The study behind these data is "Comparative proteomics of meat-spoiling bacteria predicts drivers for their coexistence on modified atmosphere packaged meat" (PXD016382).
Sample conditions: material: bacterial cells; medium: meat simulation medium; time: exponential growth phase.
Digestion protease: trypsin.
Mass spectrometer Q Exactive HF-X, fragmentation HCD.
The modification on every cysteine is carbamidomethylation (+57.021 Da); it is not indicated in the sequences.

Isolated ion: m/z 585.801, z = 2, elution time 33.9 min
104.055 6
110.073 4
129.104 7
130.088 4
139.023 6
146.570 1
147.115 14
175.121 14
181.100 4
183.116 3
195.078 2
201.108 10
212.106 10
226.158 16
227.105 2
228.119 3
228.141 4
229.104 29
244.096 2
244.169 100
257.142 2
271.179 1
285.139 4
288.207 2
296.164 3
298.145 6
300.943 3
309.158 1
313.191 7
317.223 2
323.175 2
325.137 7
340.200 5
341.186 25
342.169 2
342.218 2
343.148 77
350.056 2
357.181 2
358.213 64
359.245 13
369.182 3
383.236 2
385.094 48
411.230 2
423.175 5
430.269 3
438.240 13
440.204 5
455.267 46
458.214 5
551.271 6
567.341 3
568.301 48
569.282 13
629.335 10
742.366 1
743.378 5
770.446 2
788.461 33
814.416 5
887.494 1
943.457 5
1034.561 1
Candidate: LNEANPDELR
ID confidence: 90%
Mods: none
Formula: C48H79N15O19
Precursor neutral mass: 1169.587 Da
Order not shown by the fragments: L1-N2, P6-E8
Interpreted peaks: y1+ = 175.121 | y2+ = 288.207 | y5+ = 629.335 | y6+ = 743.378 | y7+ = 814.416 | y8+ = 943.457 | b3+ = 357.181 | y2-NH3+ = 271.179
Probably mixed in: HFQETVPSVK, charge 2, m/z 586.32; its peaks: y1+ = 147.115 | b2+ = 285.139 | y4+ = 430.269 | b6+ = 742.366 | y8+ = 887.494 | y9+ = 1034.561